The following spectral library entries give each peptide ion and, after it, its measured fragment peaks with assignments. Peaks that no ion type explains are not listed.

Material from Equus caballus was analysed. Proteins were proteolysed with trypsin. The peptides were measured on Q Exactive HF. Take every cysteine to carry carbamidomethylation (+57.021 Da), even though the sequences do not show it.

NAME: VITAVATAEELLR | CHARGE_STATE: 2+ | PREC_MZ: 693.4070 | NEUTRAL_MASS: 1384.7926
#m/z  Intensity  Ion
145.098  15  internal TA-CO
173.093  43  internal TA
175.119  55  y1
185.165  100  a2
213.160  39  b2
272.161  23  internal TAV
296.198  21  b3-H2O
367.234  16  b4-H2O
401.289  13  y3
530.331  12  y4
659.370  12  y5
730.412  14  y6
831.460  50  y7
902.493  95  y8
1001.560  47  y9
1173.647  60  y11
Conf.: high, 99%